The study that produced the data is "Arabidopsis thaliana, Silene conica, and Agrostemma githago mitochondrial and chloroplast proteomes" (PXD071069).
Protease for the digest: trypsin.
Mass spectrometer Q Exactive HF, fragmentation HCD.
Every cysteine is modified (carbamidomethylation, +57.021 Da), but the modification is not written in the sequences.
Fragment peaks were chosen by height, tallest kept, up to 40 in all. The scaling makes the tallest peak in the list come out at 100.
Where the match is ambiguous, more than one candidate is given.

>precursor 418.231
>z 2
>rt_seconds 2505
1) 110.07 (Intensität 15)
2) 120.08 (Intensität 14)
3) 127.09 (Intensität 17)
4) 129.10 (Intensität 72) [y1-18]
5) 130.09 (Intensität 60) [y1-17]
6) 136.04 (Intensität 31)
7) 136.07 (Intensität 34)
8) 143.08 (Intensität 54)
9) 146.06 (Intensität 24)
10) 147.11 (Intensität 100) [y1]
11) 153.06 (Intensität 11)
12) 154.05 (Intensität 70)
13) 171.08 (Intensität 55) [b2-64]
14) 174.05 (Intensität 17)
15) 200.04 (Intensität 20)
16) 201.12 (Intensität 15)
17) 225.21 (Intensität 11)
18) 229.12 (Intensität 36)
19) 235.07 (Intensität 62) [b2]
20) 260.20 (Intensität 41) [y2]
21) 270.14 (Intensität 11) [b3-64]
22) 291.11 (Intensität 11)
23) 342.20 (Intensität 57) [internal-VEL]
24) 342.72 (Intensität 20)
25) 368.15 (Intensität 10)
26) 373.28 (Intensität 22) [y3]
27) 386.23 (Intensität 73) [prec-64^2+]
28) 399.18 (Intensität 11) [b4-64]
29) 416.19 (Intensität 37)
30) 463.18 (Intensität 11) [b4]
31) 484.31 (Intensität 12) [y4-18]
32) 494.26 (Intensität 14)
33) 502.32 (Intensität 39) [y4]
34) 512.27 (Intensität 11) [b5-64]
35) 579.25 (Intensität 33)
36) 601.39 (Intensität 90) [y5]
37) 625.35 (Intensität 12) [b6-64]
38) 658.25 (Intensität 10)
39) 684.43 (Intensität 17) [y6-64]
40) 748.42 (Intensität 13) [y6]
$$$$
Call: SM[+15.9949]VELLK
Confidence: 0.90
Intensity explained: 60%
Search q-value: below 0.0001
Residues the ladder does not order: none